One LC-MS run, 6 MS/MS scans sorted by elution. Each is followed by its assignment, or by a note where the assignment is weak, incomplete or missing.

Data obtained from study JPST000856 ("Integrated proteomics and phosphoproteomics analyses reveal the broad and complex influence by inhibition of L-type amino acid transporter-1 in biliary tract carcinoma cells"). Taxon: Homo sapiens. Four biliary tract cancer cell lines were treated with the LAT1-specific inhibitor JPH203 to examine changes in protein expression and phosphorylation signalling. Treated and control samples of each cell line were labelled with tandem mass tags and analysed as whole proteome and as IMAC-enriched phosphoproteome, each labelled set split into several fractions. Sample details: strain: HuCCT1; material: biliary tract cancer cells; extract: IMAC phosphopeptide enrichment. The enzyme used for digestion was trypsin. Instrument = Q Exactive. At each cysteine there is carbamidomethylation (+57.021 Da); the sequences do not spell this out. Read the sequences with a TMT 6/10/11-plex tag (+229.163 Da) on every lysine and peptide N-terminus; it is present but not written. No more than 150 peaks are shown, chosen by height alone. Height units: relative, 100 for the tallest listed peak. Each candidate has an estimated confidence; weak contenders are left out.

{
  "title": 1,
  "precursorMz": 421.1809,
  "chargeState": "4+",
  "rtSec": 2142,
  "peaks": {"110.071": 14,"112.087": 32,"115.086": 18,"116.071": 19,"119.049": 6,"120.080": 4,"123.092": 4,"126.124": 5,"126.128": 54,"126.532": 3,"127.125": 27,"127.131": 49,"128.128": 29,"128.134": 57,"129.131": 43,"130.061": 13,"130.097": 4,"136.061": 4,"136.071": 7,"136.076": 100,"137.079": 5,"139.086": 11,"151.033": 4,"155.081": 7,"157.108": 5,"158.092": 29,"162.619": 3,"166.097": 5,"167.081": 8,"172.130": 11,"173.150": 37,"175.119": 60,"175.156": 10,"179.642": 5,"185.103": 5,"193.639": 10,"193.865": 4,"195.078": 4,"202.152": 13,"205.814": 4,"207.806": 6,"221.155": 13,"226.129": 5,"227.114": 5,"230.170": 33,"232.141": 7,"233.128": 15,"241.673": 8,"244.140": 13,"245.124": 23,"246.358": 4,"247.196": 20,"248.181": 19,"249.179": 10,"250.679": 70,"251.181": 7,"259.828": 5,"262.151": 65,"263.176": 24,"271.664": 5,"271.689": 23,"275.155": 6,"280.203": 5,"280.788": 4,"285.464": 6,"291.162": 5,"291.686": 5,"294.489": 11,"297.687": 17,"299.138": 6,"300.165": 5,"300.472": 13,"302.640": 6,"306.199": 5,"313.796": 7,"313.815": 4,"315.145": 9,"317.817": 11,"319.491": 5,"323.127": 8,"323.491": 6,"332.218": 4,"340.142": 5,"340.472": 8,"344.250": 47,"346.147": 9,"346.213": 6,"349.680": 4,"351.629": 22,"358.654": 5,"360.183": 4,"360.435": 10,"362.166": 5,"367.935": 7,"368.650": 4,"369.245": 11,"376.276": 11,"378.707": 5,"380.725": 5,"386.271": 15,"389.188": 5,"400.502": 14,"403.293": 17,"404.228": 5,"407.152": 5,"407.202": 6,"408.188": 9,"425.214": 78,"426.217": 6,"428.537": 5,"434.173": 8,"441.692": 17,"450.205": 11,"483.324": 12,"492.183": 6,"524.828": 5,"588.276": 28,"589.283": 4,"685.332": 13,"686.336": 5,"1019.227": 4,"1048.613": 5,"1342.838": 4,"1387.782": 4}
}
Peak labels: -
Putative peptide: unassigned

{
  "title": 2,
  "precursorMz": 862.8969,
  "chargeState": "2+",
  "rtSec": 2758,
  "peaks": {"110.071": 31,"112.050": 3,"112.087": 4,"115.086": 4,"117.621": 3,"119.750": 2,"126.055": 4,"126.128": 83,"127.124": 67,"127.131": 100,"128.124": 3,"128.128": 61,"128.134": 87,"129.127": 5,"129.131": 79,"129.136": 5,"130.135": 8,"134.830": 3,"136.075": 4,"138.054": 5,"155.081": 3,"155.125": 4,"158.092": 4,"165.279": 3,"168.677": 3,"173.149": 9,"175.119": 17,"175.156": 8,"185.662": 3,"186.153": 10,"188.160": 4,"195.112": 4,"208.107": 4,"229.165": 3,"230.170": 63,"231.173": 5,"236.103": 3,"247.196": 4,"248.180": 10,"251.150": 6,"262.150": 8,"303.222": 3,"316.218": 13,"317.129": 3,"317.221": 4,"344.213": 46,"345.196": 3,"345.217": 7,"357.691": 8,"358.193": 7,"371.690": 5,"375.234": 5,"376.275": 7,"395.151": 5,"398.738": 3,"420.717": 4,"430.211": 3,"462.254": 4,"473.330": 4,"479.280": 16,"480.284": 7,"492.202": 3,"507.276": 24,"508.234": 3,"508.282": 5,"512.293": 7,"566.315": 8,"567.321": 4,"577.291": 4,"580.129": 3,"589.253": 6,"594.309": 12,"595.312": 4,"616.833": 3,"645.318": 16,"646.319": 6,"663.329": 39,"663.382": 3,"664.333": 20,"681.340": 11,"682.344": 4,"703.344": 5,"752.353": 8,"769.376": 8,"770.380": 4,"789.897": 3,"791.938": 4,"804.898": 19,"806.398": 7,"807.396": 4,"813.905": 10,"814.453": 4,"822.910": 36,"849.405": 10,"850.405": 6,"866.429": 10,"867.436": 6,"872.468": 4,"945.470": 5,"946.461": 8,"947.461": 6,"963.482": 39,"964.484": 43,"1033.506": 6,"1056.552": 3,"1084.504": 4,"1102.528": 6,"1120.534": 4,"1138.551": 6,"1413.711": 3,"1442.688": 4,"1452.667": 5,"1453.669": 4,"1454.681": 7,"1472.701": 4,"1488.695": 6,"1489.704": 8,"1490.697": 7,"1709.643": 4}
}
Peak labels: 127.131 [reporter] | 128.134 [reporter] | 126.128 [reporter] | 129.131 [reporter] | 127.124 [reporter] | 230.170 [tag ion] | 128.128 [reporter] | 344.213 [b1] | 964.484 [y8 M+1] | 663.329 [b4-H3PO4] | 963.482 [y8] | 110.071 [imm H] | 507.276 [b2] | 664.333 [b4-H3PO4 M+1] | 175.119 [y1] | 479.280 [a2] | 316.218 [a1] | 866.429 [y7] | 849.405 [y7-NH3] | 769.376 [y6] | 262.150 [y2] | 946.461 [y8-NH3] | 752.353 [y6-NH3] | 130.135 [reporter] | 345.217 [b1 M+1] | 512.293 [y4] | 480.284 [a2 M+1] | 947.461 [y8-NH3 M+1] | 850.405 [y7-NH3 M+1] | 589.253 [int(PPPCH)] | 867.436 [y7 M+1] | 129.127 [reporter] | 375.234 [y3] | 945.470 [y8-H2O] | 129.136 [reporter] | 395.151 [int(PCH)] | 231.173 [tag ion M+1] | 508.282 [b2 M+1] | 136.075 [imm Y] | 112.087 [imm R-NH3] | 770.380 [y6 M+1] | 158.092 [y1-NH3] | 317.221 [a1 M+1] | 128.124 [reporter] | 508.234 [int(PCHL)] | 492.202 [int(PPCH)]
Putative peptide: NYS[+79.9663]SPPPCHLSR with an M+1 precursor
Match confidence: very likely
Molecular formula: C68[13C]4H112N20[15N]O24PS | Order taken from the database: S3-S4, P7-C8

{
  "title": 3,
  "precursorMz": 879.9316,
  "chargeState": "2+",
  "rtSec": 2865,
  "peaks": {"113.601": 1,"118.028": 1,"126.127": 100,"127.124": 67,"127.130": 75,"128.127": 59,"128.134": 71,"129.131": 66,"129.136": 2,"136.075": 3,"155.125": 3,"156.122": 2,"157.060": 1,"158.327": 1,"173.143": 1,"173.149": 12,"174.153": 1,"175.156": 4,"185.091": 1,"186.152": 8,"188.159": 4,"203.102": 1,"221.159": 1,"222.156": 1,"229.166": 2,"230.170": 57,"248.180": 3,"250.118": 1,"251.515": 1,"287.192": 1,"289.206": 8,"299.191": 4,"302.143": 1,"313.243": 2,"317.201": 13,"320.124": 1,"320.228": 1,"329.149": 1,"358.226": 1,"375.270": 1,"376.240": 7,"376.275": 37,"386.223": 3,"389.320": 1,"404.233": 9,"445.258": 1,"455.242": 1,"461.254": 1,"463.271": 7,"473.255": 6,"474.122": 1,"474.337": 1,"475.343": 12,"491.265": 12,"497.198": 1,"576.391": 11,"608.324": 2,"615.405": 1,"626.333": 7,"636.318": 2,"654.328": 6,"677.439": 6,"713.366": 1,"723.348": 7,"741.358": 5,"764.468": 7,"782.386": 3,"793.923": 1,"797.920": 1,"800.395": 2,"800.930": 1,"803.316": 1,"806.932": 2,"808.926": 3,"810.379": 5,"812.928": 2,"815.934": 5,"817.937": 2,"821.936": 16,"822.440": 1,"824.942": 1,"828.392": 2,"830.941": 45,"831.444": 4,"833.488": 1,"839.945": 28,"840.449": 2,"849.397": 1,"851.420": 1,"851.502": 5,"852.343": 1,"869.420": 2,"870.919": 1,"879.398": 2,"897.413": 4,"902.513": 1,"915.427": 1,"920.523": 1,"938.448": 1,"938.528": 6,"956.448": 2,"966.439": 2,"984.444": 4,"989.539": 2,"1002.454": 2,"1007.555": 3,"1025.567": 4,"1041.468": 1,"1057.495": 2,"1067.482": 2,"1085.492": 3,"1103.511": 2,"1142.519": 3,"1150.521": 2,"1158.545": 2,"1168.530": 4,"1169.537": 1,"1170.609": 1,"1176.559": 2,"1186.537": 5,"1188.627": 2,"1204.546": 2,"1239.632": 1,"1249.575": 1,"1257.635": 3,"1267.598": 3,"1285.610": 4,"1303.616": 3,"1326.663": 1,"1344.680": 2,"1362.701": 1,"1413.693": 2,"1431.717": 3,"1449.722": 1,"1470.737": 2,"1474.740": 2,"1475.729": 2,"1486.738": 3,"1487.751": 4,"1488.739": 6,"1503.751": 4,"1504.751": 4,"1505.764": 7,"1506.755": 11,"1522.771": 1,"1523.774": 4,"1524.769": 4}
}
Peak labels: 126.127 [reporter] | 127.130 [reporter] | 128.134 [reporter] | 127.124 [reporter] | 129.131 [reporter] | 128.127 [reporter] | 230.170 [tag ion] | 830.941 [precursor-H3PO4²⁺] | 376.275 [y1] | 317.201 [b1] | 491.265 [b3] | 475.343 [y2] | 576.391 [y3] | 404.233 [b2] | 289.206 [a1] | 376.240 [a2] | 764.468 [y5] | 626.333 [a4] | 723.348 [b5-H2O] | 463.271 [a3] | 473.255 [b3-H2O] | 654.328 [b4] | 677.439 [y4] | 851.502 [y6] | 741.358 [b5] | 1186.537 [b10-H3PO4] | 810.379 [b6-H3PO4] | 1285.610 [b11-H3PO4] | 897.413 [b7-H3PO4] | 831.444 [precursor-H3PO4²⁺ M+1] | 984.444 [b8-H3PO4] | 1007.555 [y8-H3PO4] | 386.223 [b2-H2O] | 1085.492 [b9-H3PO4] | 136.075 [imm Y] | 129.136 [reporter] | 636.318 [b4-H2O] | 1344.680 [y11-H3PO4] | 833.488 [y6-H2O] | 1170.609 [y9-H3PO4] | 920.523 [y7-H3PO4] | 870.919 [precursor-H2O²⁺] | 713.366 [a5] | 185.091 [int(TT-H2O)] | 203.102 [int(TT)]
Putative peptide: SSSYSS[+79.9663]SSTTVK
Match confidence: toss-up
Next best: SSSYSSS[+79.9663]STTVK (long shot); SSSYS[+79.9663]SSSTTVK (long shot)

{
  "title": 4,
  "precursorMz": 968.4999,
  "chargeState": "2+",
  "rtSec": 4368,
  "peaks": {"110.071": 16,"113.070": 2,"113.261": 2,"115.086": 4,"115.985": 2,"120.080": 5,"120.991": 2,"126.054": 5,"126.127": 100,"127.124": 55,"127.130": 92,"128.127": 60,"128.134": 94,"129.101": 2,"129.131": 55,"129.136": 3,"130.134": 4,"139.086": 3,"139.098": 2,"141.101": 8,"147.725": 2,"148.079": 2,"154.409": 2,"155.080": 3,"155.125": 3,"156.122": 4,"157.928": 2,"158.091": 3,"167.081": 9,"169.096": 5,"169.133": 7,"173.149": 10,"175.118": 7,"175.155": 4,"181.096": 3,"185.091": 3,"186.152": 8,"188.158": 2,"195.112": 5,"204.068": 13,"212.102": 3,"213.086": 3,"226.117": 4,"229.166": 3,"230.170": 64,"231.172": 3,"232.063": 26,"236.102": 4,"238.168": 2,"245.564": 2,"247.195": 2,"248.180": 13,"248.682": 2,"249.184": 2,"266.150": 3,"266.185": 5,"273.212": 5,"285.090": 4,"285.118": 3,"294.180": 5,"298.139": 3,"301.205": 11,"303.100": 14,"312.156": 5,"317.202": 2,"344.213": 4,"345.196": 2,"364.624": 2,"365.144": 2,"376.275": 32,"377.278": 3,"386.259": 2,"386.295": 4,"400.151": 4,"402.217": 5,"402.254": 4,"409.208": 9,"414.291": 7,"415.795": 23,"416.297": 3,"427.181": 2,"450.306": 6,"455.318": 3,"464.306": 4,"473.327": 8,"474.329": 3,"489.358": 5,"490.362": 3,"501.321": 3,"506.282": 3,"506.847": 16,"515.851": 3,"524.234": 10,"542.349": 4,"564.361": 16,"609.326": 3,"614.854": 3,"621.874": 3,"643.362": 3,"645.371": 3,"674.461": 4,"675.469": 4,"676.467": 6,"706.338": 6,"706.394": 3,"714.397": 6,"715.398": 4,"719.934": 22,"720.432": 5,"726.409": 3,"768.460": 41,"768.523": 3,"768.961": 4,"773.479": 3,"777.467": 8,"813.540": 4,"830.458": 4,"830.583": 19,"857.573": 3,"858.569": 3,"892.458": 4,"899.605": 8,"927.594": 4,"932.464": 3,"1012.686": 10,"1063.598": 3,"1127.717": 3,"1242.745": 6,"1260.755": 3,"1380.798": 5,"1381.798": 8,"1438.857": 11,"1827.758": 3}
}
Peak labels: -
Putative peptide: none found

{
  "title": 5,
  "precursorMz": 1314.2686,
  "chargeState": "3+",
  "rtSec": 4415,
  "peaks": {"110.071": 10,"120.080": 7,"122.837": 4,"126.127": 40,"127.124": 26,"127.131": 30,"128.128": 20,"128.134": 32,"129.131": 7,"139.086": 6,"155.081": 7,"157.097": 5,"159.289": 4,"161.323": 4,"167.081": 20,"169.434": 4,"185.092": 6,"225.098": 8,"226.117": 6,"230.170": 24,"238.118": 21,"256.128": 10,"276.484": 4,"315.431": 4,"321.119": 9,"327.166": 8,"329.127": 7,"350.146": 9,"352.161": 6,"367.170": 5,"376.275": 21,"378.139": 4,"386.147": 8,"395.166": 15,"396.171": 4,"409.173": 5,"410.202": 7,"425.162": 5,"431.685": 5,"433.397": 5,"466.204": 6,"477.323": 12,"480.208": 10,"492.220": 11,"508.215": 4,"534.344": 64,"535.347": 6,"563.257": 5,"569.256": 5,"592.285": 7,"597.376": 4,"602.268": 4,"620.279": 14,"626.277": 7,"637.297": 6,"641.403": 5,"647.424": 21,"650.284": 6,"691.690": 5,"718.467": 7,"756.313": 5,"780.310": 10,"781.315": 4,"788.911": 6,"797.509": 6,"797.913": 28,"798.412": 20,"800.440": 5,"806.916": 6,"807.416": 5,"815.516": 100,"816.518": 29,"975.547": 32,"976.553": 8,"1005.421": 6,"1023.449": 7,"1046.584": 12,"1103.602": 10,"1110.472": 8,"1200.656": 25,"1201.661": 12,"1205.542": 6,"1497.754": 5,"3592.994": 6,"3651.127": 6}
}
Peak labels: -
Putative peptide: none found

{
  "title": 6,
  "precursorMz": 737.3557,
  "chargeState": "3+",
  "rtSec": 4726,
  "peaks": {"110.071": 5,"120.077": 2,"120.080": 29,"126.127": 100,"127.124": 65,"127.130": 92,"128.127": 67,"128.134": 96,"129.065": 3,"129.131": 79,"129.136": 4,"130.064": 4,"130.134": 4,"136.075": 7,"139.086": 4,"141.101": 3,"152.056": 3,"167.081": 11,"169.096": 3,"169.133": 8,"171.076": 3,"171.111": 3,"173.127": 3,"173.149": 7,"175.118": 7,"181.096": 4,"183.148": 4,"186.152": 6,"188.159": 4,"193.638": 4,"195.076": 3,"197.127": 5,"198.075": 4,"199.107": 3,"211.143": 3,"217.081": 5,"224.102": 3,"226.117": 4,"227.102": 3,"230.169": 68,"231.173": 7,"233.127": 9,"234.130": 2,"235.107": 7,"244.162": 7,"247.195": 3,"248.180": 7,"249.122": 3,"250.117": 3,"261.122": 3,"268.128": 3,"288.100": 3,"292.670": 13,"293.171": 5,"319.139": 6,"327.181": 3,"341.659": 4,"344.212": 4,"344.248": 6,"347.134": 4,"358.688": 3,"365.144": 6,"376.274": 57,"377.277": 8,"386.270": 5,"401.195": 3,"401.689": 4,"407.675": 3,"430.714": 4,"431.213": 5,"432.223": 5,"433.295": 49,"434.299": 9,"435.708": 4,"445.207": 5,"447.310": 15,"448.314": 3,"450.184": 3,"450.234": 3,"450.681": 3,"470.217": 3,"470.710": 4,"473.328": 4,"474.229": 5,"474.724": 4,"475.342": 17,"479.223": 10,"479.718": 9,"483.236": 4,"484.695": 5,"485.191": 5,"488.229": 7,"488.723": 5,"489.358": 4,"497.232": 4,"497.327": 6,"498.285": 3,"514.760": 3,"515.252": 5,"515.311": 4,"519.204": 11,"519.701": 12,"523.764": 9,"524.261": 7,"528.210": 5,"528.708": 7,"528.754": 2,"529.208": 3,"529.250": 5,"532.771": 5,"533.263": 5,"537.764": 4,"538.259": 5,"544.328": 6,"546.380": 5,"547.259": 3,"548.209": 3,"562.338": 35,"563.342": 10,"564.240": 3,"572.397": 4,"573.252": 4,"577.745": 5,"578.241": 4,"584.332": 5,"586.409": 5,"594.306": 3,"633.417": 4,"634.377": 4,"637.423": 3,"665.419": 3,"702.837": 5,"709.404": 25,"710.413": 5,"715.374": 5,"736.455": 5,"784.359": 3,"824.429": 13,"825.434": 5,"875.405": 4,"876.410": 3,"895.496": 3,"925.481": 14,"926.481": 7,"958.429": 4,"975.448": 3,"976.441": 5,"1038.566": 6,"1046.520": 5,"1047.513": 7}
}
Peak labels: 126.127 [reporter] | 128.134 [reporter] | 127.130 [reporter] | 129.131 [reporter] | 230.169 [tag ion] | 128.127 [reporter] | 127.124 [reporter] | 376.274 [y1] | 433.295 [y2] | 562.338 [y3] | 120.080 [imm F] | 709.404 [y4] | 925.481 [y6] | 824.429 [y5] | 292.670 [b3-H3PO4²⁺] | 563.342 [y3 M+1] | 434.299 [y2 M+1] | 377.277 [y1 M+1] | 231.173 [tag ion M+1] | 926.481 [y6 M+1] | 488.229 [b7-H3PO4²⁺] | 1038.566 [y7] | 544.328 [y3-H2O] | 484.695 [b6-H2O²⁺] | 584.332 [b3-H3PO4] | 710.413 [y4 M+1] | 577.745 [b8-H2O²⁺] | 528.210 [b7-H2O²⁺] | 217.081 [int(TD)] | 386.270 [b1] | 293.171 [b3-H3PO4²⁺ M+1] | 825.434 [y5 M+1] | 130.134 [reporter] | 129.136 [reporter] | 515.311 [b2] | 193.638 [b1²⁺] | 537.764 [b8-H3PO4²⁺] | 341.659 [b3²⁺] | 594.306 [b9-H3PO4²⁺] | 975.448 [b7-H3PO4] | 498.285 [b2-NH3] | 401.195 [b5-H3PO4²⁺] | 450.184 [b5²⁺] | 450.681 [b5²⁺ M+1]
Putative peptide: RES[+79.9663]CGSSVLTDFEGK
Match confidence: near certain
Molecular formula: C84[13C]8H151N22[15N]2O34PS | Error: -1.8 ppm | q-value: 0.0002 | Order taken from the database: C4-G5, S6-V8